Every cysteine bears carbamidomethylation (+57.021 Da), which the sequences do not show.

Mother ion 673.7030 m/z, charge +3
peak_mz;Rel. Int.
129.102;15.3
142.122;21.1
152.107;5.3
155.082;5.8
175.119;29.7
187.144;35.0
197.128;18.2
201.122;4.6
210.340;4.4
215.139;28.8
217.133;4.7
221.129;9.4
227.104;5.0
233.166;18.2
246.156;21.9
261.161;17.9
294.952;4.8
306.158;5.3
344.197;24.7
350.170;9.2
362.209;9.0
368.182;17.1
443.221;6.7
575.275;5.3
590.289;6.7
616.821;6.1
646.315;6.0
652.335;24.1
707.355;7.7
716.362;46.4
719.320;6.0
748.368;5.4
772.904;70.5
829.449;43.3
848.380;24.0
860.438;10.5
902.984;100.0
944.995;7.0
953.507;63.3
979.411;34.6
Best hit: ITFLLQAIRN[+0.9840]TTAAEEAR
Probability correct: 95%
Elemental formula: C88H147N25O29
Error: +3.7 ppm
Cleavages seen: 11 of 17
From protein: Importin-5 (IPO5, O00410)
Assignments: {"175.119": "y1", "187.144": "a2", "197.128": "b2-H2O", "215.139": "b2", "233.166": "int. FL-CO", "246.156": "y2", "261.161": "int. FL", "344.197": "b3-H2O", "362.209": "b3", "575.275": "y5", "616.821": "y11^2", "646.315": "y6", "652.335": "y12^2", "707.355": "y13-H2O^2", "716.362": "y13^2", "772.904": "y14^2", "829.449": "y15^2", "902.984": "y16^2", "944.995": "y17-NH3^2", "953.507": "y17^2"}

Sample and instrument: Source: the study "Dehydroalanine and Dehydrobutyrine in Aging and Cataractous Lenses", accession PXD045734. Sample organism: Homo sapiens. Sample details: material: lens fiber cells; extract: urea-insoluble fraction; lens region: cortex. Enzymatic digestion was performed using trypsin. Fragmentation was carried out by HCD, with Q Exactive as the instrument.